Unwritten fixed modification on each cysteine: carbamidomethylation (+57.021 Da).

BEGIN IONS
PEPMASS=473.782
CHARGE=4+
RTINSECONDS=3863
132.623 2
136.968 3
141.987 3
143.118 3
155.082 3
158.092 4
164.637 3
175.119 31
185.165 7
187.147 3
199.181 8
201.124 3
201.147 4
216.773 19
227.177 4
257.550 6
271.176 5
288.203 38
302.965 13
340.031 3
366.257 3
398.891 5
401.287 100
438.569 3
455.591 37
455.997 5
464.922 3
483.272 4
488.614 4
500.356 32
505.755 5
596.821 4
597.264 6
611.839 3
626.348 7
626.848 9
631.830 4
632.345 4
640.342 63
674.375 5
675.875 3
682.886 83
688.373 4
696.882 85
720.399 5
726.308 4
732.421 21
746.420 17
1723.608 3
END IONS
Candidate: (pyro)-QAEREEKRVLGLVLLR 0.99
Modifications: cyclisation to pyroglutamate on the N-terminus
Organism: Homo sapiens
Order not fixed by the main ion series: Q1-E5, K7-R8, V9-L10
Peak labels: [(175.119, "y1"), (288.203, "y2"), (401.287, "y3"), (201.147, "y3^2+"), (500.356, "y4"), (597.264, "b5"), (726.308, "b6"), (505.755, "b8^2+"), (611.839, "b10^2+"), (640.342, "b11^2+"), (696.882, "b12^2+"), (464.922, "b12^3+"), (746.420, "b13^2+"), (158.092, "y1-NH3"), (271.176, "y2-NH3"), (631.830, "b11-NH3^2+"), (688.373, "b12-NH3^2+"), (155.082, "a2"), (199.181, "LL-CO internal"), (227.177, "LL internal")]

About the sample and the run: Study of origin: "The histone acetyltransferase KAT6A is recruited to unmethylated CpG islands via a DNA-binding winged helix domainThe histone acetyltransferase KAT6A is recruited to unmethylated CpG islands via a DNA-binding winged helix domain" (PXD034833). Taxon: Homo sapiens. Sample conditions: strain: HEK293; material: cells; extract: FLAG immunoprecipitation. Peptides were generated by digestion with trypsin. Setup: Q Exactive HF, HCD.